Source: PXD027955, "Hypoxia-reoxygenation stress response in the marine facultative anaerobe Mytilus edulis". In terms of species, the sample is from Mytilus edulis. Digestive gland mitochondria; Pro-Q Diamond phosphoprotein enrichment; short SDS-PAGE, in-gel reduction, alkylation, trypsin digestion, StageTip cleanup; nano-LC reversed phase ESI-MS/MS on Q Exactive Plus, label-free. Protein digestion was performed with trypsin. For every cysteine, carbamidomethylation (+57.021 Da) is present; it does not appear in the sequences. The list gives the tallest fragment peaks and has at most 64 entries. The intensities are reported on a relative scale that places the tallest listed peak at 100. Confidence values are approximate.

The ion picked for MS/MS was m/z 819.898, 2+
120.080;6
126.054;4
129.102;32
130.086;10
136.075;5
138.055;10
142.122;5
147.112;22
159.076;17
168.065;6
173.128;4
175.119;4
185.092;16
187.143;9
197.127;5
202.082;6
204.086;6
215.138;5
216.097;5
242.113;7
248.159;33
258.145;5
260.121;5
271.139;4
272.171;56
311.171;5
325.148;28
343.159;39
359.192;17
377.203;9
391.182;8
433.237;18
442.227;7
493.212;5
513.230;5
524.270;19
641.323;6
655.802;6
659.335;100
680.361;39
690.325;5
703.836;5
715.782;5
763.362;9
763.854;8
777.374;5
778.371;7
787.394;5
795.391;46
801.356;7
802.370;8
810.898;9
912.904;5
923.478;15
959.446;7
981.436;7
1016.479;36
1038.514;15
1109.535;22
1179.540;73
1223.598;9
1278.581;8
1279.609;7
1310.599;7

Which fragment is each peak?
y1-H2O 129.102; y1-NH3 130.086; immonium Y 136.075; y1 147.112; b2 159.076; b3-H2O 242.113; y2-NH3 258.145; b3 260.121; b4-H2O 343.159; y4 433.237; b5-H2O 442.227; int PETGQ 513.230; y6-H2O 641.323; y6 659.335; y12^2 690.325; y7-H2O 778.371; precursor-H2O^2 810.898; y8 959.446; y9 1016.479; y10 1179.540; y11 1278.581

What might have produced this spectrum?
SATTVYGYHPETGQK
Match probability: 90%

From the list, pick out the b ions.
b2 and b3.

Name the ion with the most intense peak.
The annotation at m/z 659.335 is y6, which stands for the last 6 residues (PETGQK), charge 1+.